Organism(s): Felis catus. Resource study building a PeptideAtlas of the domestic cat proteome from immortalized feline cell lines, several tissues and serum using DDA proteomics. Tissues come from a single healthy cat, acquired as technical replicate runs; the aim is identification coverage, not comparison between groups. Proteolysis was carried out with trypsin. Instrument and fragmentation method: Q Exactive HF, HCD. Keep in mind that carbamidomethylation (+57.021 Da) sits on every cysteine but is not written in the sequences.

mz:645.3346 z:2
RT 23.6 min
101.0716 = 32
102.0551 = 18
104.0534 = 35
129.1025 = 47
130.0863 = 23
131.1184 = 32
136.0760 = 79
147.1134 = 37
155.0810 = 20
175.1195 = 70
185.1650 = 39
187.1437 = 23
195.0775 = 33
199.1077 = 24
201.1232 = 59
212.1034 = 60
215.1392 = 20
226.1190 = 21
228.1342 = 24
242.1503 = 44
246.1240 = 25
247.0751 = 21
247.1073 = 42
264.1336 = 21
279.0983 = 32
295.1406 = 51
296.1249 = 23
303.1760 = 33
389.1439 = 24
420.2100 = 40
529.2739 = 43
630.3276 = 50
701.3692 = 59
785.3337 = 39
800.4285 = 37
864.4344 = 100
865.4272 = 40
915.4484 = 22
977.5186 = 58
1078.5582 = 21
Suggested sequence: NPTLYANNVQR, very high
Chemical formula: C55H88N18O18
Error: +1.7 ppm
Explained intensity: 50%
Bonds covered: 7 of 10
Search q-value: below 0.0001
Protein match: Phospholipid/glycerol acyltransferase domain-containing protein (LPCAT4, A0ABI7ZAG9)
Order not shown by the fragments: N1-P2, N7-V9
Assigned peaks: {"y1": 175.1195, "y2": 303.1760, "y5": 630.3276, "y6": 701.3692, "y7": 864.4344, "y8": 977.5186, "y9": 1078.5582, "b2": 212.1034, "b2-NH3": 195.0775, "b3-H2O": 295.1406, "b3-NH3": 296.1249, "TL-CO internal": 187.1437, "PT internal": 199.1077, "TL internal": 215.1392, "VQ internal": 228.1342, "Q immonium": 101.0716, "Y immonium": 136.0760}